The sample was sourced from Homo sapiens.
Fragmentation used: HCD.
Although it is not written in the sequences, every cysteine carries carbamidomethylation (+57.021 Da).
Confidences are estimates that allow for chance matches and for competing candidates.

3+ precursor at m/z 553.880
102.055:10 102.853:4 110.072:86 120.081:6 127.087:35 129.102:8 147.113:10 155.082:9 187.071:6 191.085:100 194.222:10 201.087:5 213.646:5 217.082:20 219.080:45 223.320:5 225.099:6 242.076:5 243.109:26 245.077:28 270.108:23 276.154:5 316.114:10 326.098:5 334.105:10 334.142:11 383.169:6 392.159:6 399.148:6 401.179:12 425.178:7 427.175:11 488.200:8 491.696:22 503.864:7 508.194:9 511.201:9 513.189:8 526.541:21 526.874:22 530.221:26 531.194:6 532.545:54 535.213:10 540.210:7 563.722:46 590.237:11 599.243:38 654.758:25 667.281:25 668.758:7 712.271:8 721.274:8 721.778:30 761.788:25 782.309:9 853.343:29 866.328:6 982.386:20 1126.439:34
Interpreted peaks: 191.085 -> a2, 110.072 -> imm. H, 532.545 -> precursor-CH4SO^3+, 563.722 -> y11^2+, 219.080 -> b2, 599.243 -> y12^2+, 1126.439 -> y11, 853.343 -> y8, 245.077 -> int. DE, 243.109 -> y2, 530.221 -> y5, 654.758 -> y13-H2O^2+, 667.281 -> y6, 270.108 -> b3-CH4SO, 491.696 -> y9^2+, 217.082 -> int. SE, 982.386 -> y9, 401.179 -> y4, 590.237 -> y12-H2O^2+, 427.175 -> y8^2+, 334.142 -> y6^2+, 316.114 -> int. ADE, 102.055 -> imm. E, 535.213 -> y10^2+, 334.105 -> b3, 782.309 -> y7, 155.082 -> b2-CH4SO, 712.271 -> y14-H2O^2+, 721.274 -> y14^2+, 425.178 -> int. HEGT, 225.099 -> y2-H2O, 399.148 -> b4-CH4SO, 383.169 -> y4-H2O, 187.071 -> int. AD, 201.087 -> int. EA
Sequences that fit: {"M(ox)ADEAGSEADHEGTHS": 0.90}
Modifications: oxidation on M1; Chemical formula: C63H94N20O31S; Theoretical neutral mass: 1658.6115 Da; Share of listed intensity explained: 75%; Bond coverage: 12 of 15; From protein: Fibrinogen alpha chain (FGA, P02671); Protein positions: 603-618; Organism: Homo sapiens; Neutral mass: 1658.618 Da